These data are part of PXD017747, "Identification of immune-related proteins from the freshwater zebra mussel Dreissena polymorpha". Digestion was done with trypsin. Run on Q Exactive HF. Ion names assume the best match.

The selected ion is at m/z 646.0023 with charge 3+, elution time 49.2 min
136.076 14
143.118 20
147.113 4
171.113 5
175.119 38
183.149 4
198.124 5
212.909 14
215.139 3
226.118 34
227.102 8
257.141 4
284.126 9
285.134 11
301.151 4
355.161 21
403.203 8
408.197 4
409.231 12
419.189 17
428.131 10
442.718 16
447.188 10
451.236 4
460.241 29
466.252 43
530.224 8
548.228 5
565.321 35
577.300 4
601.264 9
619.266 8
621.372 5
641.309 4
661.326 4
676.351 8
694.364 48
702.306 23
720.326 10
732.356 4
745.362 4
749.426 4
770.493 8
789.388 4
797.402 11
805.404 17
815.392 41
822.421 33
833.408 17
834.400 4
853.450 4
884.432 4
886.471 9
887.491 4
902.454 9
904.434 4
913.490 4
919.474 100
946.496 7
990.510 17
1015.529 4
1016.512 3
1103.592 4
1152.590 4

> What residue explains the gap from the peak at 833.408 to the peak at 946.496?
The separation is 113.088, consistent with leucine or isoleucine (L/I) at residue mass 113.084.

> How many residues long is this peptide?
The peptide is 18 residues long.

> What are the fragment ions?
ion	m/z
y1 +R	175.119
y3 +PH	409.231
y4 +G	466.252
y5 +V	565.321
y6 +E	694.364
y7 +Q	822.421
y8 +P	919.474
y8^2	460.241
y9 +A	990.510
y10 +L	1103.592
b7	732.356
b8 +T	833.408
b9 +L	946.496
y6-H2O	676.351
y7-NH3^2	403.203
y8-NH3	902.454
y8-H2O^2	451.236
b8-H2O	815.392
a2	183.149
a8	805.404
internal PQ-CO	198.124
internal TL	215.139
internal PQ	226.118
internal PE	227.102
internal PEG	284.126
internal PQE	355.161
internal PEGY	447.188
Imm-Y	136.076

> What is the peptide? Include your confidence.
IPEGYTATLAPQEVGPHR, probability 99%

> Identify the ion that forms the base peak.
m/z 919.474 is y8: the last 8 residues (PQEVGPHR), charge 1+.

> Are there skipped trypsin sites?
It has none.